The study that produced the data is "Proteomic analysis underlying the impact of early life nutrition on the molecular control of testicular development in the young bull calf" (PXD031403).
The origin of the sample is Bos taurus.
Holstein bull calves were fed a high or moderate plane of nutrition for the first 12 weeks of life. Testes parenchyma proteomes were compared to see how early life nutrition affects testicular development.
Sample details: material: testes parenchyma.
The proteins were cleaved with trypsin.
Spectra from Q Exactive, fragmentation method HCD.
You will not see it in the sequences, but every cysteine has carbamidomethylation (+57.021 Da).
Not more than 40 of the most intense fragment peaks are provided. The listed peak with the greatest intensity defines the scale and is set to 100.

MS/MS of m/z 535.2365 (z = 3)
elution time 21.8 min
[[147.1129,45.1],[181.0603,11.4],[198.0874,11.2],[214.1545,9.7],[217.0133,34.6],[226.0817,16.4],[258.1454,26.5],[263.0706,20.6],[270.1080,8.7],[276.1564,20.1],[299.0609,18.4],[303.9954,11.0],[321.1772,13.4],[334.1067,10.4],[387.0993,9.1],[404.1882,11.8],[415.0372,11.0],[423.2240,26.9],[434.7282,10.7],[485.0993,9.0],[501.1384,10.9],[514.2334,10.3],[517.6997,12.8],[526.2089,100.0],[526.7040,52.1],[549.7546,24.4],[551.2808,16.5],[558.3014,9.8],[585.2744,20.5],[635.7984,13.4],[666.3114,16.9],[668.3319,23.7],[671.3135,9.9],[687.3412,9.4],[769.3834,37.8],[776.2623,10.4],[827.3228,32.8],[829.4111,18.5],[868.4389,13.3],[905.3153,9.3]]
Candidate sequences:
#1 M(ox)DATAN(deam)DVTSDRYK [high]
Share of listed intensity explained: 30%; Cleavages seen: 8 of 13; Protein match: Protein disulfide-isomerase A4 (PDIA4, Q29RV1); Protein's organism: Bos taurus; Observed mass: 1602.688 Da; Stretches of unproven order: M1-D2, N6-D7, S10-Y13
Peak annotations: {"y1": 147.1129, "b2": 263.0706, "b3-CH4SO": 270.1080, "b3": 334.1067, "y7++": 434.7282, "y9++": 549.7546, "y10++": 585.2744, "y11++": 635.7984, "y5": 668.3319, "y12++": 671.3135, "y6": 769.3834, "y7": 868.4389}